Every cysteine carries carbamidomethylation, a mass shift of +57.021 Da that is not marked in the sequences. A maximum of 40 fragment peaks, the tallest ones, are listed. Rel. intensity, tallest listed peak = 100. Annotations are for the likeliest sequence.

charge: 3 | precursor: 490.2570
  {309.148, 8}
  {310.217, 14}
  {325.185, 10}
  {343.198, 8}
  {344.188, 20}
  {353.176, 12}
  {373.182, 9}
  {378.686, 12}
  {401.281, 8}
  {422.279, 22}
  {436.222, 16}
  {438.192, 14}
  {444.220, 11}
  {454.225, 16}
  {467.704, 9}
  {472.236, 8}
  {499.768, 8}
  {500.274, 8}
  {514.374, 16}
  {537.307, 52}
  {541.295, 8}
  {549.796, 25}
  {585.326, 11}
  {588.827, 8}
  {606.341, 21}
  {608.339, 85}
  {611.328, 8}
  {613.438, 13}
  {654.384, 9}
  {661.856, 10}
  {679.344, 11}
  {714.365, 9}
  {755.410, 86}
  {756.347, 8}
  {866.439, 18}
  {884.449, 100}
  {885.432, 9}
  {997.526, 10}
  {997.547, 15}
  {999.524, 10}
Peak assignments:
- y3, 422.279
- y4, 537.307
- y5, 608.339
- y6, 755.410
- y7, 884.449
- y8, 997.526
- y9²⁺, 549.796
- y10²⁺, 606.341
- b4, 472.236
- b5, 585.326
- b6, 714.365
- y7-H2O, 866.439
- y11-NH3²⁺, 661.856
- b3-H2O, 353.176
- b4-H2O, 454.225
- a3, 343.198
Interpretation: EQITLEFADFKK
P(correct): 0.99
Modifications: none
Theoretical neutral mass: 1467.7609 Da
Intensity explained: 65%
Order taken from the database: E1-Q2, F10-K12

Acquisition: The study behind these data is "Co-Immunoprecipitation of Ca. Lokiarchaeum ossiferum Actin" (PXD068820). In terms of species, the sample is from Candidatus Lokiarchaeum ossiferum. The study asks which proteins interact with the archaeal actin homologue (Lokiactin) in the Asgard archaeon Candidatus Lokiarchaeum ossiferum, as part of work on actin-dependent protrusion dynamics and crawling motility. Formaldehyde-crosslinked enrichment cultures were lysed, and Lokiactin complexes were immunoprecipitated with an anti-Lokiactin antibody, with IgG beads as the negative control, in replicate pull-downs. The sample: material: formaldehyde-crosslinked cell lysate; treatment: anti-Lokiactin antibody pull-down; extract: immunoprecipitation, on-bead digest. Protease: trypsin. Data were collected on timsTOF HT.